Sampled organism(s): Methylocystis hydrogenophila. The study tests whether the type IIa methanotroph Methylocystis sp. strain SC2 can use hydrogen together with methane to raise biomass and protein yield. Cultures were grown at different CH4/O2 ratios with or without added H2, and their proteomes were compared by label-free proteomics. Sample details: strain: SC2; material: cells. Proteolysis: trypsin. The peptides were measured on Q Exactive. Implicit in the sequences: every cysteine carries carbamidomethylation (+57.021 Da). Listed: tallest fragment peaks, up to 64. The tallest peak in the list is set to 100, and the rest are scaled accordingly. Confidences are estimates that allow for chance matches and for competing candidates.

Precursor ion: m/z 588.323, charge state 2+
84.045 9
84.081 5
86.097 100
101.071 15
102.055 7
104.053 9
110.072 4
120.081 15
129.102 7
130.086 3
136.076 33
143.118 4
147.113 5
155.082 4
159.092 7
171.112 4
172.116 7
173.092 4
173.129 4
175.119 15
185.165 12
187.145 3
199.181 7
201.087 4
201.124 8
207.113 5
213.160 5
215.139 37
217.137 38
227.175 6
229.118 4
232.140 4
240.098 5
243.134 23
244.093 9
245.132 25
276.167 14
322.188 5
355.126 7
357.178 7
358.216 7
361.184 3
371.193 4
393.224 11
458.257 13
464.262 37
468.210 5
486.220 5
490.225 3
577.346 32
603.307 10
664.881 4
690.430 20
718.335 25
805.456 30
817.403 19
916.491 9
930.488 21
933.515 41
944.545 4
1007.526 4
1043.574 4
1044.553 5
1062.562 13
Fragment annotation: y1 +R (175.119), y2 +F (322.188), y3 +A (393.224), y4 +A (464.262), y5 +I (577.346), y6 +L (690.430), y7 +D (805.456), y8 +Q (933.515), y9 +E (1062.562), b2 +IE (243.134), b3 +Q (371.193), b4 +D (486.220), y8-NH3 (916.491), y8-H2O^2 (458.257), y9-H2O (1044.553), b4-H2O (468.210), a2 (215.139), int LI-CO (199.181), int DL-CO (201.124), int LI (227.175), int DL (229.118), int QD (244.093), int QDL (357.178), imm E-H2O (84.045), imm L/I (86.097), imm Q (101.071), imm E (102.055), imm F (120.081)
Top hit: IEQDLIAAFR
Estimated confidence: 99%
Modifications: none | Theoretical neutral mass: 1174.6346 Da | Intensity explained: 60% | Bond coverage: 9 of 9 | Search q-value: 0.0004 | Observed mass: 1174.631 Da